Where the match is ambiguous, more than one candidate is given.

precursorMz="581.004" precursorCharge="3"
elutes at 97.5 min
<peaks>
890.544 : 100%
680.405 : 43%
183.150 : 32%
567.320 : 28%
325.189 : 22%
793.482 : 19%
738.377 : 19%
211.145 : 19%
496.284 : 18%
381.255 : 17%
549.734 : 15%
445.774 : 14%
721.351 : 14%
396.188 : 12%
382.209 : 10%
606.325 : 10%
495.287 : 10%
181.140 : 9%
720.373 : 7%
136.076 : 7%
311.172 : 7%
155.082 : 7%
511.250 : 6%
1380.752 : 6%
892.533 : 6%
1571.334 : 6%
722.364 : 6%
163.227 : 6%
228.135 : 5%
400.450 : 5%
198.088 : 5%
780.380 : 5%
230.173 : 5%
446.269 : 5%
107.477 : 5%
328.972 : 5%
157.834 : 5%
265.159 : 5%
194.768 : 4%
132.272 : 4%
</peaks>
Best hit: EGGLGPLNIPLLADVTR[+6.0201]
Probability correct: 0.99
Mods: a heavy SILAC label on R17
Chemical formula: C71[13C]6H131N21O24
Theoretical neutral mass: 1739.9877 Da
Bond coverage: 9 of 16
Residues whose order the peaks leave open: E1-P6, L7-N8, V15-T16
Fragment annotation: y8 at 890.544, y6 at 680.405, internal-PL-CO at 183.150, y5 at 567.320, internal-PLN at 325.189, y7 at 793.482, b8 at 738.377, internal-PL at 211.145, y4 at 496.284, y3 at 381.255, y8++ at 445.774, b8-NH3 at 721.351, b5-H2O at 396.188, internal-GPLN at 382.209, b7-H2O at 606.325, y1 at 181.140, b8-H2O at 720.373, internal-GP at 155.082, b6 at 511.250, internal-LN at 228.135, y2-NH3 at 265.159

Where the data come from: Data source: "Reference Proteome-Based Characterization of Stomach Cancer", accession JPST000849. Sampled organism(s): Homo sapiens. Digestion of the proteins employed trypsin. Precursors were fragmented using HCD; instrument: Q Exactive.